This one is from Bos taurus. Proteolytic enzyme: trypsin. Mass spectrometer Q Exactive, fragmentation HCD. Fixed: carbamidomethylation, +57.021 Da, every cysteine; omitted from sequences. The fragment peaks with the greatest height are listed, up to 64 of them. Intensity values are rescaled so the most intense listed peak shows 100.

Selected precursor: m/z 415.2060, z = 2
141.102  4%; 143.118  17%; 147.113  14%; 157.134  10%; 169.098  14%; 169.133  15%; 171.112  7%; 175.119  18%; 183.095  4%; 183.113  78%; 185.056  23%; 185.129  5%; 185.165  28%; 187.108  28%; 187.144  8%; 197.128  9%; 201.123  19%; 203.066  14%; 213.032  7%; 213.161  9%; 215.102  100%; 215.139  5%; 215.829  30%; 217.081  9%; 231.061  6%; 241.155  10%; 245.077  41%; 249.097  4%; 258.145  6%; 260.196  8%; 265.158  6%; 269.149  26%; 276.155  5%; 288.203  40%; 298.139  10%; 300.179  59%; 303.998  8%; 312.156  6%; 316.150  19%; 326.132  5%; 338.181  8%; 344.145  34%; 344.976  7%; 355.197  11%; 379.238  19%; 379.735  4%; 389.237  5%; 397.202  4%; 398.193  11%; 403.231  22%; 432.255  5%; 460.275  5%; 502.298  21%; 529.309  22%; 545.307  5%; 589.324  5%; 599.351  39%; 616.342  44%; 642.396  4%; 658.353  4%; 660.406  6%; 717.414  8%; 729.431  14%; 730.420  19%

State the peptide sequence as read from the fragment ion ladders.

Precursor m/z 415.2060, charge 2+, neutral mass 828.397 Da.

y ions, from the C-terminus, starting at water plus a proton (19.018):
y1 175.119: +156.101 = R
y2 288.203: +113.084 = L/I
y3 403.231: +115.028 = D
y4 502.298: +99.067 = V
y5 599.351: +97.053 = P
From the last y ion up to MH+: 230.05 = a mass that would fit D + D

Partial sequence: [230.05]PVDLR. Read L as L or I.

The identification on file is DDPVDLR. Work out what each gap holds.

Gap 230.05 -> DD (230.054)
Peptide mass: 828.398 Da (calculated).

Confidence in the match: 98%
Fragment matches: 300.18 (y5++), 288.20 (y2), 599.35 (y5), 403.23 (y3), 502.30 (y4), 175.12 (y1), 203.07 (a2), 312.16 (internal DPV), 231.06 (b2)